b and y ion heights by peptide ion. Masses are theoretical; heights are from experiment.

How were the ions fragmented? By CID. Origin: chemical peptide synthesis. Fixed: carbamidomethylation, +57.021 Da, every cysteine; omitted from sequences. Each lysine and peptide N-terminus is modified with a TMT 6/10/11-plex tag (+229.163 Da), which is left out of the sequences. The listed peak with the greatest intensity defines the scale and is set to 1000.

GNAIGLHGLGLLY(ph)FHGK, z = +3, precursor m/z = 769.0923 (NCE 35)
285.682|20 <y3++>,
287.192|10 <b1+>,
359.216|40 <y4++>,
376.276|270 <y1+>,
401.235|40 <b2+>,
433.297|560 <y2+>,
446.764|300 <b7++>,
472.272|200 <b3+>,
475.274|610 <b8++>,
480.731|100 <y5++>,
531.817|270 <b9++>,
537.273|100 <y6++>,
560.327|1000 <b10++>,
570.356|480 <y3+>,
585.356|180 <b4+>,
593.815|160 <y7++>,
616.869|550 <b11++>,
622.326|220 <y8++>,
642.377|230 <b5+>,
673.411|530 <b12++>,
678.868|110 <y9++>,
707.378|500 <y10++>,
717.424|550 <y4+>,
755.461|500 <b6+>,
775.908|70 <y11++>,
794.926|350 <b13++>,
832.450|50 <y12++>,
860.961|130 <y13++>,
868.460|470 <b14++>,
892.520|330 <b7+>,
917.503|120 <y14++>,
936.990|170 <b15++>,
949.542|90 <b8+>,
953.021|40 <y15++>,
960.454|410 <y5+>,
965.501|190 <b16++>,
1010.043|20 <y16++>,
1062.626|130 <b9+>,
1073.538|700 <y6+>,
1119.647|90 <b10+>,
1186.622|90 <y7+>,
1232.731|70 <b11+>,
1243.644|210 <y8+>,
1345.815|40 <b12+>,
1356.728|40 <y9+>,
1413.749|60 <y10+>,
1588.845|10 <b13+>

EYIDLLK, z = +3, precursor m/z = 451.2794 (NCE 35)
245.184|30 <y2++>,
301.726|80 <y3++>,
359.213|70 <b1+>,
376.276|1000 <y1+>,
415.781|90 <y5++>,
489.360|920 <y2+>,
497.313|10 <y6++>,
522.276|80 <b2+>,
602.444|120 <y3+>,
635.360|60 <b3+>,
717.471|50 <y4+>,
750.387|60 <b4+>,
863.471|30 <b5+>

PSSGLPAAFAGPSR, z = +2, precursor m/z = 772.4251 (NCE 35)
359.204|30 <y3+>,
414.255|150 <b2+>,
416.225|70 <y4+>,
487.262|80 <y5+>,
501.287|130 <b3+>,
558.308|350 <b4+>,
609.317|10 <y13++>,
634.331|90 <y6+>,
671.393|650 <b5+>,
705.368|80 <y7+>,
839.482|150 <b7+>,
873.458|1000 <y9+>,
910.520|320 <b8+>,
986.542|120 <y10+>,
1043.563|380 <y11+>,
1057.588|290 <b9+>,
1128.625|330 <b10+>,
1130.595|270 <y12+>,
1185.646|230 <b11+>,
1217.627|120 <y13+>,
1369.731|130 <b13+>

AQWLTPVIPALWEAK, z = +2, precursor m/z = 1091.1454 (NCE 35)
376.276|140 <y1+>,
429.266|130 <b2+>,
447.313|130 <y2+>,
576.355|80 <y3+>,
578.850|10 <y8++>,
615.345|250 <b3+>,
676.911|30 <y10++>,
727.434|30 <y11++>,
728.429|420 <b4+>,
762.435|140 <y4+>,
829.477|620 <b5+>,
875.519|100 <y5+>,
877.016|30 <y13++>,
926.530|150 <b6+>,
941.045|20 <y14++>,
946.556|100 <y6+>,
1025.598|250 <b7+>,
1043.609|770 <y7+>,
1138.682|430 <b8+>,
1156.693|100 <y8+>,
1255.761|20 <y9+>,
1306.772|40 <b10+>,
1352.814|1000 <y10+>,
1419.856|90 <b11+>,
1453.862|410 <y11+>,
1566.946|190 <y12+>,
1605.935|50 <b12+>,
1734.978|80 <b13+>,
1753.025|110 <y13+>,
1806.015|80 <b14+>,
1881.084|20 <y14+>

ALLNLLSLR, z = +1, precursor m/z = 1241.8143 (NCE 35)
414.291|130 <b2+>,
488.319|30 <y4+>,
527.375|220 <b3+>,
601.403|50 <y5+>,
641.418|660 <b4+>,
715.446|30 <y6+>,
754.502|910 <b5+>,
828.530|40 <y7+>,
867.586|1000 <b6+>,
941.614|40 <y8+>,
954.619|730 <b7+>,
1067.703|340 <b8+>

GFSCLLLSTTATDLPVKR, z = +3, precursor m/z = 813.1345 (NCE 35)
287.192|10 <b1+>,
364.753|70 <y4++>,
421.295|1000 <y5++>,
434.260|30 <b2+>,
478.808|20 <y6++>,
521.292|20 <b3+>,
529.332|20 <y7++>,
532.377|10 <y2+>,
564.851|20 <y8++>,
615.374|50 <y9++>,
631.445|20 <y3+>,
665.898|20 <y10++>,
681.323|70 <b4+>,
709.414|100 <y11++>,
728.498|160 <y4+>,
765.956|30 <y12++>,
794.407|210 <b5+>,
822.498|20 <y13++>,
841.582|110 <y5+>,
879.040|20 <y14++>,
907.491|160 <b6+>,
956.609|60 <y6+>,
959.056|30 <y15++>,
1002.572|50 <y16++>,
1020.575|100 <b7+>,
1057.657|60 <y7+>,
1076.106|10 <y17++>,
1107.607|40 <b8+>,
1128.694|50 <y8+>,
1132.142|30 <b17++>,
1208.655|10 <b9+>,
1229.741|30 <y9+>,
1309.702|10 <b10+>,
1330.789|20 <y10+>,
1417.821|20 <y11+>,
1530.905|10 <y12+>,
1596.814|130 <b13+>

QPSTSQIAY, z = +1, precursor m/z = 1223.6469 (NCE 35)
358.229|80 <b1+>,
455.282|10 <b2+>,
542.314|50 <b3+>,
643.361|100 <b4+>,
730.393|120 <b5+>,
858.452|660 <b6+>,
866.425|420 <y8+>,
971.536|1000 <b7+>,
1042.573|920 <b8+>

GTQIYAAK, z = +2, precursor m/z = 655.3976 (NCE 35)
287.192|110 <b1+>,
341.210|20 <y4++>,
376.276|650 <y1+>,
388.239|160 <b2+>,
447.313|580 <y2+>,
461.782|40 <y6++>,
512.305|20 <y7++>,
516.298|530 <b3+>,
518.350|560 <y3+>,
629.382|630 <b4+>,
681.413|1000 <y4+>,
792.445|490 <b5+>,
794.497|550 <y5+>,
863.482|530 <b6+>,
922.556|230 <y6+>,
934.520|470 <b7+>,
1023.604|160 <y7+>

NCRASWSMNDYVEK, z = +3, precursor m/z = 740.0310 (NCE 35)
330.676|32 <b3++>,
344.213|21 <b1+>,
376.276|170 <y1+>,
409.711|11 <b5++>,
502.750|21 <b6++>,
504.244|43 <b2+>,
505.318|266 <y2+>,
546.266|64 <b7++>,
604.387|202 <y3+>,
611.787|53 <b8++>,
660.345|32 <b3+>,
668.808|128 <b9++>,
700.840|43 <y9++>,
726.322|1000 <b10++>,
767.450|468 <y4+>,
807.853|287 <b11++>,
818.414|21 <b5+>,
857.925|181 <y12++>,
882.477|74 <y5+>,
921.909|117 <b13++>,
937.940|21 <y13++>,
996.520|74 <y6+>,
1004.493|32 <b6+>,
1091.525|11 <b7+>,
1127.560|21 <y7+>,
1214.592|21 <y8+>,
1222.566|21 <b8+>

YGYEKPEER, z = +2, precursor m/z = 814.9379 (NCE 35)
304.162|448 <y2+>,
393.234|209 <b1+>,
444.261|75 <y5++>,
450.255|134 <b2+>,
530.257|373 <y4+>,
550.313|119 <b5++>,
590.314|45 <y7++>,
598.839|15 <b6++>,
613.318|179 <b3+>,
618.825|149 <y8++>,
663.361|239 <b7++>,
727.882|403 <b8++>,
742.361|955 <b4+>,
887.515|1000 <y5+>,
1016.557|164 <y6+>,
1099.619|418 <b5+>,
1179.621|75 <y7+>,
1196.672|30 <b6+>,
1236.642|403 <y8+>,
1325.714|716 <b7+>,
1454.757|373 <b8+>

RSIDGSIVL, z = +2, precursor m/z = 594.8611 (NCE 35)
231.170|40 <y2+>,
344.254|10 <y3+>,
351.211|500 <b4++>,
379.722|10 <b5++>,
386.271|10 <b1+>,
423.238|180 <b6++>,
473.303|30 <b2+>,
479.780|730 <b7++>,
488.308|10 <y5+>,
529.314|1000 <b8++>,
701.414|140 <b4+>,
716.419|40 <y7+>,
845.468|60 <b6+>,
958.552|250 <b7+>,
1057.620|30 <b8+>

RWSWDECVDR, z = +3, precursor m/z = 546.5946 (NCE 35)
175.119|110 <y1+>,
290.146|20 <y2+>,
330.195|20 <b3++>,
386.271|20 <b1+>,
389.214|30 <y3+>,
423.235|20 <b4++>,
480.748|850 <b5++>,
625.285|140 <b7++>,
626.756|20 <y9++>,
659.383|10 <b3+>,
674.819|70 <b8++>,
678.288|230 <y5+>,
732.332|1000 <b9++>,
793.315|70 <y6+>,
960.489|10 <b5+>